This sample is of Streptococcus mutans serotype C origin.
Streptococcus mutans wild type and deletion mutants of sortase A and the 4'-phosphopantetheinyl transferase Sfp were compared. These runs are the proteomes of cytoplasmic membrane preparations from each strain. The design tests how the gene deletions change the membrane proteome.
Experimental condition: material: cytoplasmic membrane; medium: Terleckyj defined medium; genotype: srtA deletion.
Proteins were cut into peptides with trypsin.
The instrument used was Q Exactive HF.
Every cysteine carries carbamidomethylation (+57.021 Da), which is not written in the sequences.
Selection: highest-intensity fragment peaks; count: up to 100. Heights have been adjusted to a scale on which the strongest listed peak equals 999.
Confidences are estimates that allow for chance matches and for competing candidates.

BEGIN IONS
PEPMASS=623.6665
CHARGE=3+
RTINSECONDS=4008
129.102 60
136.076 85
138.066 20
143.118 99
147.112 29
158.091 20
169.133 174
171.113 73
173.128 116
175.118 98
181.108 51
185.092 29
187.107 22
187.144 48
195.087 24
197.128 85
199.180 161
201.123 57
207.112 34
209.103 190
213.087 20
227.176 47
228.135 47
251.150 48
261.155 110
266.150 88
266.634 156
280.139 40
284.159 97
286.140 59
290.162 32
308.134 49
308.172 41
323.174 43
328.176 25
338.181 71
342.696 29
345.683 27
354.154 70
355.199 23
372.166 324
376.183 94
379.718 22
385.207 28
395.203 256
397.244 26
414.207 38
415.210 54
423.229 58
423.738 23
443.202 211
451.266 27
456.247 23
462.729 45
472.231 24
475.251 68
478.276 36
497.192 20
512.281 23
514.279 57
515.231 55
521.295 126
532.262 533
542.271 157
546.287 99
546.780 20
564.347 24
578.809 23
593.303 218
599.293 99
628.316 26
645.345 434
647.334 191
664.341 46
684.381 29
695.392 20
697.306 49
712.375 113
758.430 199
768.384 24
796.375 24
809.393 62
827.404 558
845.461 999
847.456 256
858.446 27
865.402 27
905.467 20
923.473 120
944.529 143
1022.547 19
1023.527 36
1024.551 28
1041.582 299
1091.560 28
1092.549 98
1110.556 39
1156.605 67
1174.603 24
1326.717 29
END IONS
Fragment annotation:
y1-H2O	129.102
y1	147.112
y2-NH3	187.107
a2	199.180
b2	227.176
y3	261.155
y4	376.183
y5	475.251
y6	546.287
b11-NH3^2+	546.780
b5	564.347
y13-H2O^2+	578.809
y7	647.334
b6	695.392
y9	847.456
b9-H2O	905.467
b9	923.473
b10	1022.547
b11-H2O	1091.560
b11-NH3	1092.549
y13-H2O	1156.605
y13	1174.603
Rank 1: LITVHMGNGVSLTAVDGGK (secure, 99%)
Monoisotopic mass: 1867.9826 Da; Matched intensity: 17%; Bonds covered: 11 of 18; Protein match: Acetate kinase (ackA, Q8DS57); Residues: 203-221; Organism: Streptococcus mutans; Neutral mass: 1867.978 Da; Order not fixed by the main ion series: T3-H5, G7-G9, S11-L12
Probably mixed in: YAHAVGLDPVSIIHGYR, 3+, precursor 623.33. Ions: y1 175.118, y2 338.181, b3 372.166, y3 395.203, b4 443.202, y4 532.262, b5 542.271, b6 599.293, y5 645.345, b7 712.375, y6 758.430, b8 827.404, y7 845.461, y8 944.529, b10 1023.527, y9 1041.582, b11 1110.556, y12 1326.717